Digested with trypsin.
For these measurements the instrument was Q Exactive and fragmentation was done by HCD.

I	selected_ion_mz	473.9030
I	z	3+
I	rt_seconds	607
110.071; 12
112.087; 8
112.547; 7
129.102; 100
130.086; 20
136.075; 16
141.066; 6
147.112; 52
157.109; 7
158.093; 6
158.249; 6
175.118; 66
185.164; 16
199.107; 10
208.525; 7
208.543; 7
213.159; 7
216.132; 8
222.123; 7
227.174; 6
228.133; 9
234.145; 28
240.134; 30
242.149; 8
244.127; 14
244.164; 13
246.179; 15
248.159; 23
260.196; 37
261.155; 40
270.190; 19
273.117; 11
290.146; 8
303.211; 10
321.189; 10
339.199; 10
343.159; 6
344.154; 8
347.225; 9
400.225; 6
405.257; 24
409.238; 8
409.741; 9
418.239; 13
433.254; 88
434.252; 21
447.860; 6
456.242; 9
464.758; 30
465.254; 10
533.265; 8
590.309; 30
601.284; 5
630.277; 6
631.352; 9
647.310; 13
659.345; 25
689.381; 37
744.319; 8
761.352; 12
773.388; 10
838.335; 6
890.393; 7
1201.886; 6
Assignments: {"y(1)": 147.112, "y(2)": 303.211, "y(3)": 418.239, "y(4)": 533.265, "y(5)": 647.310, "y(6)": 761.352, "y(7)": 890.393, "b(2)": 270.190, "b(3)": 433.254, "b(5)": 659.345, "b(6)": 773.388, "y(1)-H2O": 129.102, "y(1)-NH3": 130.086, "y(3)-H2O": 400.225, "y(5)-NH3": 630.277, "y(6)-NH3": 744.319, "a(3)": 405.257, "a(5)": 631.352, "imm. R-NH3": 112.087, "imm. Y": 136.075}
Top hit: RLYPENNDDRK
Confidence: secure, 99%
Monoisotopic mass: 1418.6902 Da; Mass error: -2.2 ppm; Intensity explained: 42%; Backbone bonds with an ion: 9 of 10; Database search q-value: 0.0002; Measured neutral mass: 1418.687 Da